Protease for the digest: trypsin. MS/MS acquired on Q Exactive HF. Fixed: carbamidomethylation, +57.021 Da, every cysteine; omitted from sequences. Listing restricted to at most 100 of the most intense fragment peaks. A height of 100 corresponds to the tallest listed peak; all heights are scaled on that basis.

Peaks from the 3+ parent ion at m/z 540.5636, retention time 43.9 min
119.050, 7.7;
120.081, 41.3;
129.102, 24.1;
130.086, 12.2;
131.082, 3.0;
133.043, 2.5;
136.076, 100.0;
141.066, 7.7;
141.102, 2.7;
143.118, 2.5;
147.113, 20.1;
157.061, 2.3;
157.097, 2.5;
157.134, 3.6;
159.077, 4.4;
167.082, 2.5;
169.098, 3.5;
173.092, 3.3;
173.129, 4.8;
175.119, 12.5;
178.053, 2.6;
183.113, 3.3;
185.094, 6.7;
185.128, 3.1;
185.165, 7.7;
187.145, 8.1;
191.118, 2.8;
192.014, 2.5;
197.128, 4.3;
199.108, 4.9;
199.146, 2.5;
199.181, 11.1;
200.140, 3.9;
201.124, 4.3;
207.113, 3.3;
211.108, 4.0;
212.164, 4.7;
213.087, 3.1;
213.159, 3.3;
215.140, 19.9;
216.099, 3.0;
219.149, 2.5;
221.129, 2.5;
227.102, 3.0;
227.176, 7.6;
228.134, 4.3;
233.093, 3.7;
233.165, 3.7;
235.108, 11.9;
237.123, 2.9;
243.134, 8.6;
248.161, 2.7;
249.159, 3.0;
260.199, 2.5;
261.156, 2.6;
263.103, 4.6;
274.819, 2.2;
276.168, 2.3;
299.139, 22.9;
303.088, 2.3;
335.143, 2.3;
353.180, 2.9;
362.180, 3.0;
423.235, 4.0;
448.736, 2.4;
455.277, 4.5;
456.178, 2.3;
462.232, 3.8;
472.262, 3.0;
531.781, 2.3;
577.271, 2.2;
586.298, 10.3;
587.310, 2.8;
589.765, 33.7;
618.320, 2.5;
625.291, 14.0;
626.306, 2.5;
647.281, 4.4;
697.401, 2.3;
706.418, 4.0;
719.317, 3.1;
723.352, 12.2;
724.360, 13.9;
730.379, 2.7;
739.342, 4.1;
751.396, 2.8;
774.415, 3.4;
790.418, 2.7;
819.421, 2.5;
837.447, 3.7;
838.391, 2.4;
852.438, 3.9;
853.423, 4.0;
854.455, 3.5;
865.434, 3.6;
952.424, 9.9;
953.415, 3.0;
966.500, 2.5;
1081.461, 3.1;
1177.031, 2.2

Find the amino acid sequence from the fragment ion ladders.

Precursor: m/z 540.5636; charge: 3+; neutral mass: 1618.669 Da.

y ions in order from the C-terminus, measured from water plus a proton (19.018):
y1 175.119: +156.101 = R
y2 276.168: +101.049 = T
y3 423.235: +147.067 = F
y4 586.298: +163.063 = Y
y5 723.352: +137.054 = H
y6 838.391: +115.039 = D
y7 952.424: +114.033 = N
y8 1081.461: +129.037 = E
From the final y ion to the whole peptide (MH+): 538.22 = a stretch of undetermined residues

What the steps support is {538.22}ENDHYFTR; they leave the rest open.

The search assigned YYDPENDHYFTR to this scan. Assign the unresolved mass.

YYDP weighs 538.206, for the gap of 538.22.
The peptide's calculated mass is 1618.669 Da.

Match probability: 99%
Fragment ions:
120.081: imm. F
136.076: imm. Y
175.119: y1
276.168: y2
299.139: a2
353.180: y5-H2O 2+
362.180: y5 2+
423.235: y3
586.298: y4
589.765: y9 2+
647.281: y10 2+
723.352: y5
838.391: y6
952.424: y7
1081.461: y8